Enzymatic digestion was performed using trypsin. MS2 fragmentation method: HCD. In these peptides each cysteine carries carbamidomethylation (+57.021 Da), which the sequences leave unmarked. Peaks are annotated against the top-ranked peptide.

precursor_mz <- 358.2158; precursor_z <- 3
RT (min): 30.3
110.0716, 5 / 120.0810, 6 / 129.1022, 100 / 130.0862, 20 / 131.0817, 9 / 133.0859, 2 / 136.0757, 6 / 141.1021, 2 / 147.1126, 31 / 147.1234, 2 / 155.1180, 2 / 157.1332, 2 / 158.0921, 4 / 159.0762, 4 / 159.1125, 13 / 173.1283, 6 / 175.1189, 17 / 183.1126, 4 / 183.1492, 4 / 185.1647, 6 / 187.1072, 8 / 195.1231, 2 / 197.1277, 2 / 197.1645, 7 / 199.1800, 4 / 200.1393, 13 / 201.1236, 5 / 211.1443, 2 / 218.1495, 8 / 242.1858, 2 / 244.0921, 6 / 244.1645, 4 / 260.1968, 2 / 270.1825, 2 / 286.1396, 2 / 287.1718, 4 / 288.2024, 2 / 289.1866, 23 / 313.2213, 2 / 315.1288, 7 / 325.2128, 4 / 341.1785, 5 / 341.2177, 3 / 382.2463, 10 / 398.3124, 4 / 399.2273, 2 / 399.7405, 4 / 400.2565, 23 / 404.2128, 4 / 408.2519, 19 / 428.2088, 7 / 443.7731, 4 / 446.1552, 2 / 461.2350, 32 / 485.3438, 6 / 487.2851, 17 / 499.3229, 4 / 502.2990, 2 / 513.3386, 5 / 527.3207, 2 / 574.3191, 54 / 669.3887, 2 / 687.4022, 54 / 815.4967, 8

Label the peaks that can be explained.
147.1126: y1 +K | 461.2350: y4 +QEG | 574.3191: y5 +I | 687.4022: y6 +L | 815.4967: y7 +K | 408.2519: y7++ | 499.3229: b4 | 129.1022: y1-H2O | 130.0862: y1-NH3 | 187.1072: y2-NH3 | 669.3887: y6-H2O | 399.7405: y7-NH3++ | 315.1288: internal QEG

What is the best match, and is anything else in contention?
KEKLIQEGK [0.99]

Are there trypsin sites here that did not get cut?
n = 2; after K1 and K3.

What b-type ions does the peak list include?
b4.